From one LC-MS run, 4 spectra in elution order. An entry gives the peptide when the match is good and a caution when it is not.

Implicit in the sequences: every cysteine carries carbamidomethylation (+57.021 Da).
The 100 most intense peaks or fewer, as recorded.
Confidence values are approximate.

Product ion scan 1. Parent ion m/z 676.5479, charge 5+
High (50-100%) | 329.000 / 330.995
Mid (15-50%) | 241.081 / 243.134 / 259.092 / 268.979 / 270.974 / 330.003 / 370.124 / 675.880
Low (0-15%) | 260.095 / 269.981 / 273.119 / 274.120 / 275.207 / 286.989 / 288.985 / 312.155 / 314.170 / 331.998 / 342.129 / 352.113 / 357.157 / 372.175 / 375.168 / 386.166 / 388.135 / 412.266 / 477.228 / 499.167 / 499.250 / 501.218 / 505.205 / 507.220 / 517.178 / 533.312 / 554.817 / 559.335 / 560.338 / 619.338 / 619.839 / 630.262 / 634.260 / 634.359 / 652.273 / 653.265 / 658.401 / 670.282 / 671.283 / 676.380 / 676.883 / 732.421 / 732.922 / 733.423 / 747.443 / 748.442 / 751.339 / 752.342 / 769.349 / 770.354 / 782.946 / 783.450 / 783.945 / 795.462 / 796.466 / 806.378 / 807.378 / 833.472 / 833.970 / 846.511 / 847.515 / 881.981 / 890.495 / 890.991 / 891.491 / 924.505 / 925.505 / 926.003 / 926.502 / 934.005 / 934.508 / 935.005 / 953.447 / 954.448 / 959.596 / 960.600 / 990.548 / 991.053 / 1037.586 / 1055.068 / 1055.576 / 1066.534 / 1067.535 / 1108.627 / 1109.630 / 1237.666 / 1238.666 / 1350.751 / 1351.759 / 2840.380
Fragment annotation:
273.12: b(3)
275.21: y(2)
314.17: internal LEA
370.12: internal EEE-H2O
372.18: internal LEE
388.14: internal EEE
412.27: y(3)
501.22: internal LEEE
507.22: b(5)
517.18: internal EEEE
554.82: y(9)++
559.34: y(4)
560.34: y(4) M+1
619.34: y(10)++
619.84: y(10)++ M+1
652.27: b(6)-H2O
658.40: y(5)
670.28: b(6)
671.28: b(6) M+1
732.42: y(12)++
732.92: y(12)++ M+1
733.42: y(12)++ M+2
751.34: b(7)-H2O
752.34: b(7)-H2O M+1
769.35: b(7)
770.35: b(7) M+1
782.95: y(13)++
783.45: y(13)++ M+1
783.95: y(13)++ M+2
795.46: y(6)
796.47: y(6) M+1
833.47: y(14)++
833.97: y(14)++ M+1
890.50: y(15)++
890.99: y(15)++ M+1
891.49: y(15)++ M+2
924.51: y(7)
925.51: y(7) M+1
926.50: y(7) M+2
934.01: y(16)++
934.51: y(16)++ M+1
935.01: y(16)++ M+2
990.55: y(17)++
991.05: y(17)++ M+1
1037.59: y(8)
1055.07: y(18)++
1055.58: y(18)++ M+1
1108.63: y(9)
1109.63: y(9) M+1
1237.67: y(10)
1238.67: y(10) M+1
1350.75: y(11)
1351.76: y(11) M+1
Suggested sequence: SQGFSYVLEEEELSNTTLLEAIEHVFHKK picked at isotope +1
Estimated confidence: secure
Close rivals: none close
Calculated monoisotopic mass: 3376.6827 Da
From protein: UDP-N-acetylglucosamine--N-acetylmuramyl-(pentapeptide) pyrophosphoryl-undecaprenol N-acetylglucosamine transferase (murG, C7G5S0)
Order not shown by the fragments: S1-G3, F4-S5, L8-E11

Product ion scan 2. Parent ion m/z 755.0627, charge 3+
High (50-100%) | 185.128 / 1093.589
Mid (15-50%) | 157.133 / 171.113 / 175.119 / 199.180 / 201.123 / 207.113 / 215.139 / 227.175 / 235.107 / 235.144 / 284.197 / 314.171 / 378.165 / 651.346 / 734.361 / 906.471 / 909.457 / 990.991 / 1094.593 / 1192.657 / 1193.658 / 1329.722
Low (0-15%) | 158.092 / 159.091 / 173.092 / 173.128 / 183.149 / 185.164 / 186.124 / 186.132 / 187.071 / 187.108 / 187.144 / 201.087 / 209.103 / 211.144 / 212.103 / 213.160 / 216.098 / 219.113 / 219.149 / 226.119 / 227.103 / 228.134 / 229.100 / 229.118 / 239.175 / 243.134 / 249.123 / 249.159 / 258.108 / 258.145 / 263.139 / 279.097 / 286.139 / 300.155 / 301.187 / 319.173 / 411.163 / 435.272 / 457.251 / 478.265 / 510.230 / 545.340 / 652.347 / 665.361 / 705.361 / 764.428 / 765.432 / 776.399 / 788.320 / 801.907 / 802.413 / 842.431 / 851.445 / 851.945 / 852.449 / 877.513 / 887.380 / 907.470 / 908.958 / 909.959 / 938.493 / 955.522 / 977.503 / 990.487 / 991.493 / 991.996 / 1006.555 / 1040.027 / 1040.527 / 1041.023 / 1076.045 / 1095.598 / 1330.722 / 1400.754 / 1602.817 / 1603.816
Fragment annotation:
157.13: a(2)
158.09: y(1)-NH3
175.12: y(1)
185.13: b(2)
186.13: b(2) M+1
284.20: b(3)
378.17: internal VYD
411.16: internal SN(deam)AH
435.27: y(3)
651.35: y(5)
652.35: y(5) M+1
665.36: y(11)++
764.43: y(6)
765.43: y(6) M+1
801.91: y(14)++
802.41: y(14)++ M+1
842.43: y(15)-H2O++
851.45: y(15)++
851.95: y(15)++ M+1
852.45: y(15)++ M+2
877.51: y(7)
908.96: y(16)++
909.46: y(16)++ M+1
909.96: y(16)++ M+2
990.49: y(17)++
990.99: y(17)++ M+1
991.49: y(17)++ M+2
992.00: y(17)++ M+3
1006.56: y(8)
1040.03: y(18)++
1040.53: y(18)++ M+1
1041.02: y(18)++ M+2
1093.59: y(9)
1094.59: y(9) M+1
1095.60: y(9) M+2
1192.66: y(10)
1193.66: y(10) M+1
1329.72: y(11)
1330.72: y(11) M+1
1400.75: y(12)
1602.82: y(14)
1603.82: y(14) M+1
Suggested sequence: IAVYDVSN(deam)AHVSELISEIFR
Estimated confidence: secure
Close rivals: none close
Calculated monoisotopic mass: 2262.1532 Da
Order not shown by the fragments: I1-A2, S7-N8, S16-E17, I18-F19

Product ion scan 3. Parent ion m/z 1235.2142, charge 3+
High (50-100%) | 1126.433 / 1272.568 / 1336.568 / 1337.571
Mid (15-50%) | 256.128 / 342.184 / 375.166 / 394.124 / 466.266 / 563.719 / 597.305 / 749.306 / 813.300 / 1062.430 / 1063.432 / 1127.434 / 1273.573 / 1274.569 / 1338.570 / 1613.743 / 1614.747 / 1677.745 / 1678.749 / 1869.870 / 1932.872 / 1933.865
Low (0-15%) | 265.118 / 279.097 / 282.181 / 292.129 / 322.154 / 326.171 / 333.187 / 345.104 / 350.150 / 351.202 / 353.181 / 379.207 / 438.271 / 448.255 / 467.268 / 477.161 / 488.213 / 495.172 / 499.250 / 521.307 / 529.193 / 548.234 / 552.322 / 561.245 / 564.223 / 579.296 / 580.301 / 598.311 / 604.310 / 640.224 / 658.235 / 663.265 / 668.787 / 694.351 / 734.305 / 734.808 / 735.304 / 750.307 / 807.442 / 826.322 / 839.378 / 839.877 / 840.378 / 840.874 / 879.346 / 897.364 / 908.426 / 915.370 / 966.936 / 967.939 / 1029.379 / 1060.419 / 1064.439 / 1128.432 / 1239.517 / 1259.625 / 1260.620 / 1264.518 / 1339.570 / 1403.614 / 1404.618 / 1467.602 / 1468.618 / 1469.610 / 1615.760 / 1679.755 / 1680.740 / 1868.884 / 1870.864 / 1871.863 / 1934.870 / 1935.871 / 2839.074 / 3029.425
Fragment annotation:
256.13: internal PSA
279.10: b(2)
282.18: internal APL
322.15: y(2)
342.18: internal PLM
353.18: internal PSAP
394.12: b(3)
466.27: internal PSAPL
467.27: internal PSAPL M+1
495.17: internal DDYT
552.32: internal PLMPL
563.72: y(9)++
564.22: y(9)++ M+1
597.31: internal PSAPLM
598.31: internal PSAPLM M+1
640.22: b(5)-H2O
658.24: b(5)
668.79: y(11)++
734.31: y(12)++
734.81: y(12)++ M+1
735.30: y(12)++ M+2
749.31: y(6)-CH4SO
750.31: y(6)-CH4SO M+1
813.30: y(6)
826.32: b(7)-H2O
839.38: y(14)++
839.88: y(14)++ M+1
840.38: y(14)++ M+2
840.87: y(14)++ M+3
897.36: b(8)-H2O
915.37: b(8)
966.94: y(17)++
1029.38: y(8)
1060.42: b(9)-H2O
1062.43: y(9)-CH4SO
1063.43: y(9)-CH4SO M+1
1064.44: y(9)-CH4SO M+2
1126.43: y(9)
1127.43: y(9) M+1
1128.43: y(9) M+2
1239.52: y(10)
1264.52: b(10)
1272.57: y(11)-CH4SO
1273.57: y(11)-CH4SO M+1
1274.57: y(11)-CH4SO M+2
1336.57: y(11)
1337.57: y(11) M+1
1338.57: y(11) M+2
1339.57: y(11) M+3
1403.61: y(12)-CH4SO
1404.62: y(12)-CH4SO M+1
1467.60: y(12)
1468.62: y(12) M+1
1469.61: y(12) M+2
1613.74: y(14)-CH4SO
1614.75: y(14)-CH4SO M+1
1615.76: y(14)-CH4SO M+2
1677.75: y(14)
1678.75: y(14) M+1
1679.76: y(14) M+2
1932.87: y(17)
1933.87: y(17) M+1
1934.87: y(17) M+2
1935.87: y(17) M+3
Suggested sequence: YDDYTSVAYWYQTLPSAPLMPLPTDAEMCM(ox)R picked at isotope +2
Estimated confidence: favoured
Close rivals: YDDYTSVAYWYQ(deam)TLPSAPLMPLPTDAEMCM(ox)R picked at isotope +1, outside chance; YDDTYSVAYWYQTLPSAPLMPLPTDAEMCM(ox)R picked at isotope +2, outside chance; YDDYTSVAYWYQTLPSAPLMPLPTDAEM(ox)CMR picked at isotope +2, outside chance

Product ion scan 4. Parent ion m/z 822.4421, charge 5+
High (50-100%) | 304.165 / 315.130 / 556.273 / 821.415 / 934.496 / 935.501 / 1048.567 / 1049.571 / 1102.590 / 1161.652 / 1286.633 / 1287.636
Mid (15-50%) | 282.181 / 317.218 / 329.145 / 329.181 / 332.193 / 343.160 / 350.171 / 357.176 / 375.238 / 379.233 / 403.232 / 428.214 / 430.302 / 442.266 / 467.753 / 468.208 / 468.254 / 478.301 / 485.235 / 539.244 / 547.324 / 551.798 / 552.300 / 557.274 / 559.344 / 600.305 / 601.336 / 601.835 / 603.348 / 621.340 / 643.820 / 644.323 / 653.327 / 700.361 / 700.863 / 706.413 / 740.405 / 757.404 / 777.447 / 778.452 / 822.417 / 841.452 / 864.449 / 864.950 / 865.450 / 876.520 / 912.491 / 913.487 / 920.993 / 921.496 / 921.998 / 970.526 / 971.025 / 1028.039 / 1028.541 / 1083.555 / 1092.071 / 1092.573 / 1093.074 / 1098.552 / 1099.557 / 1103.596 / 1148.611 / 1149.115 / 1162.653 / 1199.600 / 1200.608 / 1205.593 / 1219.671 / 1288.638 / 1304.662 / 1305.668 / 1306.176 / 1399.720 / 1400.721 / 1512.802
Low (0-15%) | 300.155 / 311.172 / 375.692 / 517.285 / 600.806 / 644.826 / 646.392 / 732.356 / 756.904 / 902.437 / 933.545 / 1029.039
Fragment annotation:
282.18: internal PAI
300.16: internal LGE
311.17: internal LSQ-H2O
315.13: internal ANE
329.18: internal LSQ
332.19: y(3)
343.16: internal QDV
350.17: internal SVY
357.18: internal LQD
379.23: internal PPAI
403.23: y(4)
428.21: internal LGEQ
442.27: internal LSQL
468.21: b(5)-NH3
478.30: internal PPAIV
485.24: b(5)
539.24: b(6)-NH3
556.27: b(6)
557.27: b(6) M+1
600.31: y(12)++
600.81: y(12)++ M+1
603.35: y(6)
643.82: y(13)++
644.32: y(13)++ M+1
644.83: y(13)++ M+2
653.33: b(7)
700.36: y(14)++
700.86: y(14)++ M+1
740.41: y(7)
756.90: y(15)++
757.40: y(15)++ M+1
841.45: y(8)
864.45: y(17)++
864.95: y(17)++ M+1
865.45: y(17)++ M+2
912.49: y(9)
913.49: y(9) M+1
920.99: y(18)++
921.50: y(18)++ M+1
922.00: y(18)++ M+2
934.50: b(10)
935.50: b(10) M+1
970.53: y(19)++
971.03: y(19)++ M+1
1028.04: y(20)++
1028.54: y(20)++ M+1
1029.04: y(20)++ M+2
1083.56: y(21)-NH3++
1092.07: y(21)++
1092.57: y(21)++ M+1
1093.07: y(21)++ M+2
1098.55: y(11)
1099.56: y(11) M+1
1102.59: b(12)-H2O
1103.60: b(12)-H2O M+1
1148.61: y(22)++
1149.12: y(22)++ M+1
1199.60: y(12)
1200.61: y(12) M+1
1219.67: b(13)
1286.63: y(13)
1287.64: y(13) M+1
1288.64: y(13) M+2
1399.72: y(14)
1400.72: y(14) M+1
1512.80: y(15)
Suggested sequence: LGANEAPPAIVSVYLGEQLQDVLSQLISTGEATHSLAGQK picked at isotope +3
Estimated confidence: secure
Close rivals: none close
Calculated monoisotopic mass: 4104.1379 Da
From protein: Glutamate--ammonia ligase, catalytic domain protein (glnA, C7G5D7)
Order not shown by the fragments: L1-E5, P8-I10, V11-V13, Y14-Q18, S24-Q25, G30-E31, S35-L36, G38-K40

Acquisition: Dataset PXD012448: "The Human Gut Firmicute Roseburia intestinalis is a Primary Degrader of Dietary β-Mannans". The sample material stems from Roseburia intestinalis L1-82. Mid-exponential cultures; bead-beating lysis, TCA precipitation, SDS-PAGE cut into five slices, in-gel tryptic digestion, C18 ZipTip desalting; nanoLC-MS/MS on Q Exactive; MaxQuant label-free quantification. The sample: strain: L1-82; genome: PRJNA30005; medium: YCFA with 0.5% glucose; time: mid-exponential phase. Protease: trypsin. MS instrument: Q Exactive | fragmentation: HCD.